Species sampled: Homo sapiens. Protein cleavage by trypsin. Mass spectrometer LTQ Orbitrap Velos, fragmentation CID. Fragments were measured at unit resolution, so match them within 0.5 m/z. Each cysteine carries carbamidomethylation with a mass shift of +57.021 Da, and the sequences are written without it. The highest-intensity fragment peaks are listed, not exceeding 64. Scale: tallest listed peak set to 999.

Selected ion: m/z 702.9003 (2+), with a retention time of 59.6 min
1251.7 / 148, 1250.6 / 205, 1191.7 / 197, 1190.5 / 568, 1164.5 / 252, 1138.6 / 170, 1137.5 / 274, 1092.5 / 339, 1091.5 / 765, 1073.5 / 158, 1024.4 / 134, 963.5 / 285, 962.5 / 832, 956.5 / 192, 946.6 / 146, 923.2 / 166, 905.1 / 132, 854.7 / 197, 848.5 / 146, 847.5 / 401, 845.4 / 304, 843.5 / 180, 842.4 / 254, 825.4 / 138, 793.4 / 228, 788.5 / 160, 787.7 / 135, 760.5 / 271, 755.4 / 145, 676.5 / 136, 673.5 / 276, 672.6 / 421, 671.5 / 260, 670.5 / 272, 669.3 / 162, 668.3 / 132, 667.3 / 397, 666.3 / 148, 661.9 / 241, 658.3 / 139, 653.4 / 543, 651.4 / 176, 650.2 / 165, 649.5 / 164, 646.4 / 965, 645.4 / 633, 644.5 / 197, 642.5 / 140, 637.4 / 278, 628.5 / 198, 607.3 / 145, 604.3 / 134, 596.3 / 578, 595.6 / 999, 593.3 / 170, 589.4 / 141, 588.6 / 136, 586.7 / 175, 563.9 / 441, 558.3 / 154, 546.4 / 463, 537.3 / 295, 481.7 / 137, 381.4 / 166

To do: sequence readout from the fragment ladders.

The precursor's neutral mass is 1403.786 Da, given m/z 702.9003 and charge 2+.

y-ion series, C-terminus onward, starting at 19.018 (water plus a proton):
y(n) 381.4: +362.4 = residues not identified by this step
y(n) 645.4: +264.0 = maybe T + Y; order not shown
y(n) 760.5: +115.1 = D
y(n) 847.5: +87.0 = S
y(n) 962.5: +115.0 = D
y(n) 1091.5: +129.0 = E
y(n) 1190.5: +99.0 = V
Subtract the last y ion from the whole peptide (MH+): 214.3 = maybe D + V, or L/I + T; order not shown

b ions: N-terminus first, starting mass one proton (1.007):
b(n) 558.3: +557.3 = residues not identified by this step
b(n) 1024.4: +466.1 = residues not identified by this step
b(n) 1137.5: +113.1 = L/I
b(n) 1250.6: +113.1 = L/I
End of the b ladder to MH+ - H2O: 136.2 = residues not identified by this step

Reading, N- to C-terminus: [gap 214.3]VEDSD[gap 264.0]LL[gap 136.2] (unresolved stretches are given as masses). Each L may be isoleucine.

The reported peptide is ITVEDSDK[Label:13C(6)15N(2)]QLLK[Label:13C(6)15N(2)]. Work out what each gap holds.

- IT: calculated 214.132, observed 214.3
- K[Label:13C(6)15N(2)]Q: calculated 264.168, observed 264.0
- K[Label:13C(6)15N(2)]: calculated 136.109, observed 136.2
The whole peptide comes to 1403.784 Da, against 1403.786 measured.

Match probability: 99%
Assignments: 381.4 is y(3), 645.4 is y(5), 760.5 is y(6), 847.5 is y(7), 962.5 is y(8), 1091.5 is y(9), 546.4 is y(9)++, 1190.5 is y(10), 595.6 is y(10)++, 646.4 is y(11)++, 558.3 is b(5), 1024.4 is b(9), 1137.5 is b(10), 1250.6 is b(11), 848.5 is y(7) 13C, 963.5 is y(8) 13C, 1092.5 is y(9) 13C, 1138.6 is b(10) 13C, 1191.7 is y(10) 13C, 1251.7 is b(11) 13C